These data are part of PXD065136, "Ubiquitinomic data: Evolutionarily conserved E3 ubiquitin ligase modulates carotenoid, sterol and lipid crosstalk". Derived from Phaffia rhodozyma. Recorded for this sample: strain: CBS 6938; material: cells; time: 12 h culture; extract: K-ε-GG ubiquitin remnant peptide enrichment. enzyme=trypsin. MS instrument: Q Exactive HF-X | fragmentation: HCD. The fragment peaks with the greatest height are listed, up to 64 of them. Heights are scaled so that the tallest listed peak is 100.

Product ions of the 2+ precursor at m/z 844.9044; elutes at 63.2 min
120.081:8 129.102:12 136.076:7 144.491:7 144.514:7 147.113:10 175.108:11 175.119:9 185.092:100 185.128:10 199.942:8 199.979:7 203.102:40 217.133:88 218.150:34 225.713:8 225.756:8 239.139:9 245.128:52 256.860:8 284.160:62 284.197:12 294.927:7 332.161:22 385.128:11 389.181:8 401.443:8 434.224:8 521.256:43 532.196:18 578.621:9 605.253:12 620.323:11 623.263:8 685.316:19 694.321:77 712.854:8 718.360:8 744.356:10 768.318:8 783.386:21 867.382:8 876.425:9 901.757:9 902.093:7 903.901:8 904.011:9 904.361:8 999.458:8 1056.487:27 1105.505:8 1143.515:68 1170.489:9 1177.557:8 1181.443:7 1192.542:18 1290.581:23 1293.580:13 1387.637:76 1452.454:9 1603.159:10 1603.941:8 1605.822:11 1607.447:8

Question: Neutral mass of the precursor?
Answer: 1687.794 Da, calculated as (m/z − 1.00728) × 2.

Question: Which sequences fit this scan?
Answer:
#1 TTVPFSGSEYVSTDAK	99%

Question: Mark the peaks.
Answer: b2-H2O at 185.09 | PF-CO internal at 217.13 | y13++ at 694.32 | y13 at 1387.64 | y11 at 1143.52 | b3-H2O at 284.16 | PF internal at 245.13 | y5 at 521.26 | b2 at 203.10 | y2 at 218.15 | y10 at 1056.49 | y12 at 1290.58 | PFS internal at 332.16 | y7 at 783.39 | y13-H2O++ at 685.32 | y1-H2O at 129.10 | PFSGSE internal at 605.25 | y6 at 620.32 | a2 at 175.11 | y1 at 147.11 | imm F at 120.08 | y9 at 999.46 | PFSG internal at 389.18 | y4 at 434.22 | imm Y at 136.08